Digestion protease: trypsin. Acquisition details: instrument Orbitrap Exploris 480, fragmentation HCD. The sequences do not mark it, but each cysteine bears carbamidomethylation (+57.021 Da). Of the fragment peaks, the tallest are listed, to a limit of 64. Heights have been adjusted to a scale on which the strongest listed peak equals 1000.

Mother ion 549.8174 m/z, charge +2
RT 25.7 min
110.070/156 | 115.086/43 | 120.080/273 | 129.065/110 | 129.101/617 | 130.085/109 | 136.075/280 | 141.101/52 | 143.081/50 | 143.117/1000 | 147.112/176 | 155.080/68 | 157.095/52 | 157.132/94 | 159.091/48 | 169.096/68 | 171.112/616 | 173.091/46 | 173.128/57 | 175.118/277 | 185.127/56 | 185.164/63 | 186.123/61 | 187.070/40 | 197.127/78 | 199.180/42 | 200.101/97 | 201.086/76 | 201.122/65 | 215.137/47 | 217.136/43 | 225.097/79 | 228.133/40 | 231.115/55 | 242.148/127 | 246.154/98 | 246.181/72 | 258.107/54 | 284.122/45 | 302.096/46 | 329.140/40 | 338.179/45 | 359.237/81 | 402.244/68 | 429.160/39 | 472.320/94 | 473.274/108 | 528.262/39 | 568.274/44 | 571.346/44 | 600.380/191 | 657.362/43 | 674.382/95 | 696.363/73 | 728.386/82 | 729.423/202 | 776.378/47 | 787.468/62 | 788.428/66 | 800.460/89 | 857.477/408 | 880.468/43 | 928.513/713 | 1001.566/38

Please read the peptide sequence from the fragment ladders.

For the precursor at m/z 549.8174 in charge state 2+, the neutral mass is 1097.620 Da.

y fragments, read from the C-terminus, starting with one water and one proton (19.018):
y1 175.118: +156.100 = R
y2 246.154: +71.036 = A
y3 359.237: +113.083 = L/I
y4 472.320: +113.083 = L/I
y5 600.380: +128.060 = Q
y6 729.423: +129.043 = E
y7 800.460: +71.037 = A
y8 857.477: +57.017 = G
y9 928.513: +71.036 = A
From the last y ion to the intact peptide (MH+): 170.11 = possibly A + V, or G + L/I

b ladder as read from the N-terminus, with a proton (1.007) as the base:
b2 171.112: +170.105 = possibly A + V, or G + L/I
b3 242.148: +71.036 = A

That gives [gap 170.105]AGAEQLLAR; these steps do not settle the rest. Any L could be I.

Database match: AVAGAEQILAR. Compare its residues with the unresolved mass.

AV accounts for the 170.105 gap (calc. 170.106).
Its calculated mass is 1097.619 Da, and the precursor gives 1097.620.

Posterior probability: 99%
What each peak is:
m/z 129.065: int. AG
m/z 143.117: a2
m/z 157.132: int. LA-CO
m/z 171.112: b2
m/z 173.091: int. AE-CO
m/z 175.118: y1
m/z 185.127: int. LA
m/z 200.101: int. AGA
m/z 201.086: int. AE
m/z 228.133: int. VAG
m/z 242.148: b3
m/z 246.154: y2
m/z 258.107: int. EQ
m/z 329.140: int. AEQ
m/z 359.237: y3
m/z 472.320: y4
m/z 600.380: y5
m/z 729.423: y6
m/z 800.460: y7
m/z 857.477: y8
m/z 928.513: y9